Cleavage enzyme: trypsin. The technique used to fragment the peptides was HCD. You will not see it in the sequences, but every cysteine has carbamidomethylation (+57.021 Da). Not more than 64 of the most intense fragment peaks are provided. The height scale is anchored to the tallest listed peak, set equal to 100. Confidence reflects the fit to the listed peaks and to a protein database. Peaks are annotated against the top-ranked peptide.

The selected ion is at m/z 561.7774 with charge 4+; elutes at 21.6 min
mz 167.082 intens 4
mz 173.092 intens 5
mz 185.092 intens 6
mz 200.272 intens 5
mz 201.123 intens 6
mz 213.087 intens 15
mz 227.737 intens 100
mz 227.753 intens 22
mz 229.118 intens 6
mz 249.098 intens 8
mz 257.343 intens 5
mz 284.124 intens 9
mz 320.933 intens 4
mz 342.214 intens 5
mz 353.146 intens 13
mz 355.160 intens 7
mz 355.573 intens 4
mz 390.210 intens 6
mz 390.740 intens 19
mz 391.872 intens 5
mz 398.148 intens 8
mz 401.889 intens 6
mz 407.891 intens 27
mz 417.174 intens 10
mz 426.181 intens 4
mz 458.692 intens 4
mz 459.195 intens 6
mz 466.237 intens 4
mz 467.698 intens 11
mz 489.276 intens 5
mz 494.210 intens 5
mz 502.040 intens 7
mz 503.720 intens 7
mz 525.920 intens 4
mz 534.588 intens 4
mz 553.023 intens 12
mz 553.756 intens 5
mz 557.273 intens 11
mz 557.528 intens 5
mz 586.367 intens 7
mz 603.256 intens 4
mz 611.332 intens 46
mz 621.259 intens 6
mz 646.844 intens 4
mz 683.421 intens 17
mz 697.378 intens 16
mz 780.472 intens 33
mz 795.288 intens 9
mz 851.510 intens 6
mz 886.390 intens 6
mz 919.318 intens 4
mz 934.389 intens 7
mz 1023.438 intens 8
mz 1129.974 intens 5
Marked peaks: y_5 (586.367), y_6 (683.421), y_6++ (342.214), y_7 (780.472), y_7++ (390.740), y_8 (851.510), y_12++ (611.332), y_12+++ (407.891), y_14++ (697.378), b_5 (621.259), b_7++ (426.181), b_9 (1023.438), b_2-H2O (249.098), b_5-H2O (603.256), b_6-NH3++ (353.146), b_7-H2O++ (417.174), b_8-H2O (934.389), b_8-H2O++ (467.698), prec-H2O++++ (557.273), internal PS-H2O (167.082), internal TA (173.092), internal PS (185.092), internal PD (213.087), internal APD (284.124), internal PEQ (355.160), prec-H2O++++ 13C (557.528)
Candidate: EHPEQTETAPDASAPPSVRPK
Estimated confidence: 0.90
Modified residues: none
Elemental formula: C95H150N28O35
Monoisotopic mass: 2243.0818 Da
Bonds covered: 7 of 20
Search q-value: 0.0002